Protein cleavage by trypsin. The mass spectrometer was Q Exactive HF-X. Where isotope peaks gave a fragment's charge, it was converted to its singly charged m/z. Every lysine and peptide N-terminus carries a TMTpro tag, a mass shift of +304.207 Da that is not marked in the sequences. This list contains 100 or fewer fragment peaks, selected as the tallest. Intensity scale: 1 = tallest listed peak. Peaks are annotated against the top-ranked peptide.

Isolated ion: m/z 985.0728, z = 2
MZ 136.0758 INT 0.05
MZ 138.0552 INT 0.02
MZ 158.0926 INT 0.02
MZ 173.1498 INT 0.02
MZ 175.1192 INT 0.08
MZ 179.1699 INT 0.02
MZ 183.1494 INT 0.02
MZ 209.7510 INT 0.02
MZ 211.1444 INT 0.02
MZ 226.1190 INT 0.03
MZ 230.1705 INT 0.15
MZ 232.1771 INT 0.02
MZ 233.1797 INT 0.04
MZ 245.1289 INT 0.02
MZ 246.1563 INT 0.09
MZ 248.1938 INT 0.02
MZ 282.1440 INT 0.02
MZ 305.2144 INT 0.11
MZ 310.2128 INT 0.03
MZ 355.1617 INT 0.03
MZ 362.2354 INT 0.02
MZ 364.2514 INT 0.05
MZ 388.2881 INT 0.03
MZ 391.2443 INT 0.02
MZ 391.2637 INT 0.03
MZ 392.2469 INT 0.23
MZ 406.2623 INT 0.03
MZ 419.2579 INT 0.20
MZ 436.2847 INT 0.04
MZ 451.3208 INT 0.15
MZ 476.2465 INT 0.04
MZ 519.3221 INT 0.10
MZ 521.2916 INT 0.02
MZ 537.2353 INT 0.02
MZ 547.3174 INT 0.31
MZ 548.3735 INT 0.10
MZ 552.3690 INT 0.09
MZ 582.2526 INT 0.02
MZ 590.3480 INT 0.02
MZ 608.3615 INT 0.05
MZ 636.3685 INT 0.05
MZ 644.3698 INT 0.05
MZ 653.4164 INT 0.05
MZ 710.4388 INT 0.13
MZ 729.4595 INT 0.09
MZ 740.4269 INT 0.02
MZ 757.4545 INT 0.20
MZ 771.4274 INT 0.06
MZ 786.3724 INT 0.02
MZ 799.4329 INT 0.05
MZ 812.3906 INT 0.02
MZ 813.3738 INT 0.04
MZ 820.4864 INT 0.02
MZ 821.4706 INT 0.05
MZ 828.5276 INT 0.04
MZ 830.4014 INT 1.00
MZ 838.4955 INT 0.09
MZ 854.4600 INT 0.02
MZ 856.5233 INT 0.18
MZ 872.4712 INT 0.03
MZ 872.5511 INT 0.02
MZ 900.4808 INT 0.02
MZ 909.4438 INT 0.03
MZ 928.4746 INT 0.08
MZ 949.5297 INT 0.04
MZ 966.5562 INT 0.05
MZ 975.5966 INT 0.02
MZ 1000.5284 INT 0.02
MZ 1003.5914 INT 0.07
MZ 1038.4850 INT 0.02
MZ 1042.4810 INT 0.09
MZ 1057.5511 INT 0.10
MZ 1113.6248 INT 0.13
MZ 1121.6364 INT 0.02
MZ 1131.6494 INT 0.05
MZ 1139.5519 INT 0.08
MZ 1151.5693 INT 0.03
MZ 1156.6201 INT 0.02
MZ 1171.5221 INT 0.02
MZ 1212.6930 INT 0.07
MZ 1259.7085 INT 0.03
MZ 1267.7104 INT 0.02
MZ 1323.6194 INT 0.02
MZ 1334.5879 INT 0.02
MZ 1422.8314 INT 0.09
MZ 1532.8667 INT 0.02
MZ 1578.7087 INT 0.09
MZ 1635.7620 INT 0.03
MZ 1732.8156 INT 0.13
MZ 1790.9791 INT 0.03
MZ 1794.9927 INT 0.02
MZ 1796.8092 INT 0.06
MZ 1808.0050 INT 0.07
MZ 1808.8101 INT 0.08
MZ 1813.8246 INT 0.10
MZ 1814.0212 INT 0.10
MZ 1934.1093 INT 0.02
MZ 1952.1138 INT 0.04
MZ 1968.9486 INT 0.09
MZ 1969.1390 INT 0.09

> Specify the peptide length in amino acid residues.
Peptide length = 12 residues.

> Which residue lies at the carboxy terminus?
Lysine (K).

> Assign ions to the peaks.
305.2144 whole tag | 310.2128 int. PIV | 391.2637 a1+ | 419.2579 b1+ | 451.3208 y1+ | 519.3221 a2+ | 547.3174 b2+ | 552.3690 y2+ | 644.3698 b3+ | 653.4164 y3+ | 710.4388 y4+ | 729.4595 a4+ | 740.4269 b4-NH3+ | 757.4545 b4+ | 820.4864 y5-H2O+ | 821.4706 y5-NH3+ | 828.5276 a5+ | 838.4955 y5+ | 856.5233 b5+ | 949.5297 y6-NH3+ | 966.5562 y6+ | 975.5966 a6+ | 1003.5914 b6+ | 1113.6248 y7+ | 1131.6494 b7+ | 1212.6930 y8+ | 1259.7085 b8+ | 1422.8314 y10+ | 1532.8667 y11-H2O+ | 1969.1390 p+

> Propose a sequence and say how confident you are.
NQPIVFQQGTTK - very strong, 99%

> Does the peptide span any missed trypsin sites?
No, none.

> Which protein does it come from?
Beta-sarcoglycan (SGCB, Q16585), residues 141 to 152.

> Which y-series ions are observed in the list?
y1, y2, y3, y4, y5, y6, y7, y8 and y10.